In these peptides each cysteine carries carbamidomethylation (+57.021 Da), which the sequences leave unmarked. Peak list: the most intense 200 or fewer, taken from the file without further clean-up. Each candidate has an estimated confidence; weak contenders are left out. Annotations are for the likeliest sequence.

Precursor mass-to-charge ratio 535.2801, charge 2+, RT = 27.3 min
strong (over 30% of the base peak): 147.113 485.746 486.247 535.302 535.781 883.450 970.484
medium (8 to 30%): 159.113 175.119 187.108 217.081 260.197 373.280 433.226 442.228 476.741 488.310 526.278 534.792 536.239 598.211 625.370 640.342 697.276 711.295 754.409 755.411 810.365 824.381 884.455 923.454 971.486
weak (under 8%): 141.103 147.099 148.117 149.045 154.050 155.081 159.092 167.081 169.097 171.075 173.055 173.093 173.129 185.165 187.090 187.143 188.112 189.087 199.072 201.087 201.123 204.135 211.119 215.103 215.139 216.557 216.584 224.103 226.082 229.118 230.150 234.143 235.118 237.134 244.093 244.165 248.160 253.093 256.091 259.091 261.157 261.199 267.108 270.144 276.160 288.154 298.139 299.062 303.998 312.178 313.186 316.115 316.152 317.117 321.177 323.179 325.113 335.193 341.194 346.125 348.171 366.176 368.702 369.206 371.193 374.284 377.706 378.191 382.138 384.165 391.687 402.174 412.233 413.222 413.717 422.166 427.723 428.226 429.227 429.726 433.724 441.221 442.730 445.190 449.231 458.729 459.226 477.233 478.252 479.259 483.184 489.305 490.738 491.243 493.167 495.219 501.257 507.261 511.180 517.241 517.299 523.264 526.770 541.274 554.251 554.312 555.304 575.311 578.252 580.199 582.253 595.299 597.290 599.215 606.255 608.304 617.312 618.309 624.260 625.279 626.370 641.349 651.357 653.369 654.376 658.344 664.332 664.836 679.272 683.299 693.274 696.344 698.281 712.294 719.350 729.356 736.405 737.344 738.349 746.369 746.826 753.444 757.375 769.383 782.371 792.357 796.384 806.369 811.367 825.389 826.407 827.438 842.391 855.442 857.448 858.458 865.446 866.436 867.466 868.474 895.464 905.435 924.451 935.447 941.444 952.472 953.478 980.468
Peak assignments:
  147.113 y1+
  260.197 y2+
  373.280 y3+
  488.310 y4+
  625.370 y5+
  313.186 y5++
  754.409 y6+
  377.706 y6++
  883.450 y7+
  442.228 y7++
  970.484 y8+
  485.746 y8++
  187.108 b2+
  316.152 b3+
  445.190 b4+
  582.253 b5+
  697.276 b6+
  810.365 b7+
  923.454 b8+
  736.405 y6-H2O+
  368.702 y6-H2O++
  865.446 y7-H2O+
  866.436 y7-NH3+
  433.226 y7-H2O++
  952.472 y8-H2O+
  476.741 y8-H2O++
  477.233 y8-NH3++
  169.097 b2-H2O+
  298.139 b3-H2O+
  679.272 b6-H2O+
  792.357 b7-H2O+
  905.435 b8-H2O+
  159.113 a2+
  288.154 a3+
  782.371 a7+
  526.278 p-H2O++
  526.770 p-NH3++
  189.087 int(SE-CO)
  199.072 int(SE-H2O)
  201.123 int(DI-CO)
  217.081 int(SE)
  229.118 int(DI)
  253.093 int(HD)
  259.091 int(EE)
  267.108 int(EH)
  346.125 int(SEE)
  366.176 int(HDI)
  382.138 int(EHD)
  479.259 int(HDIL)
  483.184 int(SEEH)
  495.219 int(EHDI)
  511.180 int(EEHD)
  148.117 y1+ 13C
  188.112 b2+ 13C
  261.199 y2+ 13C
  369.206 y6-H2O++ 13C
  374.284 y3+ 13C
  433.724 y7-H2O++ 13C
  442.730 y7++ 13C
  486.247 y8++ 13C
  626.370 y5+ 13C
  698.281 b6+ 13C
  755.411 y6+ 13C
  811.367 b7+ 13C
  884.455 y7+ 13C
  924.451 b8+ 13C
  953.478 y8-H2O+ 13C
  971.486 y8+ 13C
Hits:
  VSEEHDILK: 99%
PTMs: none
Calculated mass: 1068.5451 Da
Precursor error: +0.5 ppm
Share of listed intensity explained: 55%
Bonds covered: 8 of 8
Order not shown by the fragments: none

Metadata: Organism(s): Bos taurus. The sample was digested using trypsin. Fragmentation by HCD; spectra measured on Q Exactive.